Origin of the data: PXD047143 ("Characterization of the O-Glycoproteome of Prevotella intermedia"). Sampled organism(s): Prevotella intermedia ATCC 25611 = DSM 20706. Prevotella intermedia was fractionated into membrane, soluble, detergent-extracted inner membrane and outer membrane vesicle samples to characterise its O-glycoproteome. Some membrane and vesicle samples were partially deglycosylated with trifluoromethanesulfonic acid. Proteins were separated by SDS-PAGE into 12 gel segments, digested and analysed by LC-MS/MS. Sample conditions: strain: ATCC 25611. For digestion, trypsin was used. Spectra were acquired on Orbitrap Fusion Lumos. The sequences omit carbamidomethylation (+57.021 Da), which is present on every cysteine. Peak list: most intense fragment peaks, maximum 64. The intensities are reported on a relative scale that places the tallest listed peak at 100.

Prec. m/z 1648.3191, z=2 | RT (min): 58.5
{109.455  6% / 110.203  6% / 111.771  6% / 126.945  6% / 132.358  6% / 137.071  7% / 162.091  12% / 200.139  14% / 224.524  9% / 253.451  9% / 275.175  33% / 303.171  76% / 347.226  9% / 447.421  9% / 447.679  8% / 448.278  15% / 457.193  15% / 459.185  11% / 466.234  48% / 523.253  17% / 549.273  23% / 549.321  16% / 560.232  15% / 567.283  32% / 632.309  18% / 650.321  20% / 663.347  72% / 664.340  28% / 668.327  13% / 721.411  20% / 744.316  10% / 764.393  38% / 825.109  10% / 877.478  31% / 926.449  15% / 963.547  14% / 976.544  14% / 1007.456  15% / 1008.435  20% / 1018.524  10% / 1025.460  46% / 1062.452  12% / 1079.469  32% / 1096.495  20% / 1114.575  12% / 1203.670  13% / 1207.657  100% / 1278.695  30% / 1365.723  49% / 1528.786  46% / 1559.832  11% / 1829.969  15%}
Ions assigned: 347.226: y3 +TVK, 448.278: y4 +T, 549.321: y5 +T, 721.411: y7 +TA, 963.547: y9 +EL, 1207.657: y11 +PF, 1278.695: y12 +A, 1365.723: y13 +S, 1528.786: y14 +Y, 1829.969: y17 +STL, 303.171: b2 +(+26)-IY, 466.234: b3 +Y, 567.283: b4 +T, 668.327: b5 +T, 1025.460: b8 +NNE, 1096.495: b9 +A, 549.273: b4-H2O, 650.321: b5-H2O, 1007.456: b8-H2O, 1008.435: b8-NH3, 1079.469: b9-NH3, 275.175: a2, 459.185: int. TNNE
Interpretation: (+26)-IYYTTNNEAPTTASTLYSAPFELTATTTVK
Chance of being right: 0.90
Modifications: an acetaldehyde adduct on the N-terminus | Calculated monoisotopic mass: 3294.6184 Da | Cleavages seen: 16 of 29 | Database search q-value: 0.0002 | Residues whose order the peaks leave open: I1-Y2, N6-E8, P10-A13, S14-L16, P20-F21, E22-L23, T24-A25, T28-K30